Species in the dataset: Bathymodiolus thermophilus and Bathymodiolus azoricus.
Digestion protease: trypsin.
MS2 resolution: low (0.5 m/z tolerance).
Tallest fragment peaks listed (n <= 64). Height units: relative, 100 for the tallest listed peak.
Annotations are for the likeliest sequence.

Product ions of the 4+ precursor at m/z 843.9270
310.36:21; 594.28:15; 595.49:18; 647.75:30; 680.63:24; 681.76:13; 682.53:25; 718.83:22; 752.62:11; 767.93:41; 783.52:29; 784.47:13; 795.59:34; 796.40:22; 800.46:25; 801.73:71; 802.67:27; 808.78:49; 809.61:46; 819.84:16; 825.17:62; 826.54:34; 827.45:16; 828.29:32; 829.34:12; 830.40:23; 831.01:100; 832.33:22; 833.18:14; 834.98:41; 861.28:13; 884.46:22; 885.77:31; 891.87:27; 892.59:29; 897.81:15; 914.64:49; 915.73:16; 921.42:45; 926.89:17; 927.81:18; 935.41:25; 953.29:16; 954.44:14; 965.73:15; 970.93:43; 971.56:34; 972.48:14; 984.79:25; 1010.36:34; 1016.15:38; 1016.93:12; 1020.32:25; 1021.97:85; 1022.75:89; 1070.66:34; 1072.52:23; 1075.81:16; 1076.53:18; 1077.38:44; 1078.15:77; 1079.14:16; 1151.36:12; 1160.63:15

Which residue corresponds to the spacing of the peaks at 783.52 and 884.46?
The spacing comes out at 100.94. That corresponds to threonine (T), residue mass 101.05.

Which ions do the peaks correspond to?
310.36 is y2 +YK | 595.49 is y5 +DGI | 682.53 is y6 +S | 783.52 is y7 +T | 884.46 is y8 +T | 971.56 is y9 +S | 1072.52 is y10 +T | 830.40 is y15++ | 935.41 is y17++ +LP | 594.28 is b11++ | 752.62 is b14++ +NTT | 808.78 is b15++ +L | 970.93 is b18++ +PII | 1020.32 is b19++ +V | 680.63 is b19+++ | 1077.38 is b20++ +D | 1151.36 is b21++ +F | 767.93 is b21+++ | 801.73 is b22+++ +T | 1021.97 is b29+++ | 1076.53 is b30+++ +Y | 784.47 is y7 isotope | 972.48 is y9 isotope

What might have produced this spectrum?
SSAEKEHSFAINTTLPIIVDFTSTTSDGIYK
Confidence in the match: very strong, 99%